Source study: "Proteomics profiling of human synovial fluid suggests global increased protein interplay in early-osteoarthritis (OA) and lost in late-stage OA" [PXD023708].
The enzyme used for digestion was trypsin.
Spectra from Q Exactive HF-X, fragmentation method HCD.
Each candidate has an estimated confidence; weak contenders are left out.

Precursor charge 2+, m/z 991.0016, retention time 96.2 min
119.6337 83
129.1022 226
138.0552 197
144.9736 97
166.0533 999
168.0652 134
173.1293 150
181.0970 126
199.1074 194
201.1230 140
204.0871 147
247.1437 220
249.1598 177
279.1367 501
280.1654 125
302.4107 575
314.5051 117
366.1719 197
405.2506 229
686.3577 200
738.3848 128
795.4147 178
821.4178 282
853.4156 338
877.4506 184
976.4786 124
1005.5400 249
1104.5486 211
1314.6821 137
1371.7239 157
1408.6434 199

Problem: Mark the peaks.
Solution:
166.0533: y(1)
279.1367: y(2)
366.1719: y(3)
877.4506: y(8)
405.2506: b(3)
976.4786: b(8)
1104.5486: b(9)
1314.6821: b(11)
1371.7239: b(12)
686.3577: b(12)²⁺
173.1293: int. TV-CO
181.0970: int. PT-H2O
199.1074: int. PT
201.1230: int. TV

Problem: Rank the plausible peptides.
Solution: KIYPTVNC(cam)QPLGMISLM(ox), almost certain

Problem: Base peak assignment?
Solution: m/z 166.0533: y(1), the last residue (M), charge 1+.

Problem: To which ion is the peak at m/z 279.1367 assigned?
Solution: For m/z 279.1367, the assignment is y(2): the last 2 residues (LM), charge 1+.

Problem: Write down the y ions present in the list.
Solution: y1, y2, y3 and y8.